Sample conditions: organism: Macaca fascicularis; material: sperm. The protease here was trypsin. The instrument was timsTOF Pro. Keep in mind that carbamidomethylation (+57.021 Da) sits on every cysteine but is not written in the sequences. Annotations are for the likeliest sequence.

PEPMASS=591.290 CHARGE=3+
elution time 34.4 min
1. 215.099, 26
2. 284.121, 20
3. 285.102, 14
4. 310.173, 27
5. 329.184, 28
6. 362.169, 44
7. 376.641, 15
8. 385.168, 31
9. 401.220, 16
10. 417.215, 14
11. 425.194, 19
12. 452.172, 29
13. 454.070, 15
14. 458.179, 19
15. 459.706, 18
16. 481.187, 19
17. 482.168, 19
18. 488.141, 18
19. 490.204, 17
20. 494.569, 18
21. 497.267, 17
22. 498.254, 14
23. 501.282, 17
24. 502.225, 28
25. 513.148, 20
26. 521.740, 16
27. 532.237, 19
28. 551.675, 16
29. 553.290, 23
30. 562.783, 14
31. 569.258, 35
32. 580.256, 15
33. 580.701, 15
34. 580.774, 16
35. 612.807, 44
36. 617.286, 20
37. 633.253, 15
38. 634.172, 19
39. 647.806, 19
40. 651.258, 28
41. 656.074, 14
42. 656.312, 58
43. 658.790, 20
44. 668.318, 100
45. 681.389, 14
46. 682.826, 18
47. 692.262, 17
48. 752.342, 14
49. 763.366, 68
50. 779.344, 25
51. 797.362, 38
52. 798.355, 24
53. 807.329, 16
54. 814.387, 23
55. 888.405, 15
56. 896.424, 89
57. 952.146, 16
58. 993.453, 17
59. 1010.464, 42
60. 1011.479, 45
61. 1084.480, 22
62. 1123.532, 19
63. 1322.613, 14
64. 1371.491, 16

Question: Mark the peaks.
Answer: y2 310.173 | y3 425.194 | y4 553.290 | y5 668.318 | y6 797.362 | y7 896.424 | y8 1010.464 | y9 1123.532 | y10++ 612.807 | y11++ 656.312 | y13++ 763.366 | b3 362.169 | y6-H2O 779.344 | y8-NH3 993.453 | y11-NH3++ 647.806

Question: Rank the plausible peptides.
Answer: FVDVSTLNVEDKDYK
Chance of being right: 0.99

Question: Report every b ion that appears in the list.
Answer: b3.

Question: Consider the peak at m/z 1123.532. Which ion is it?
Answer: That peak, m/z 1123.532, is y9: the last 9 residues (LNVEDKDYK), charge 1+.

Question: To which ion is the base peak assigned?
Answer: The signal at m/z 668.318 is annotated y5: the last 5 residues (DKDYK), charge 1+.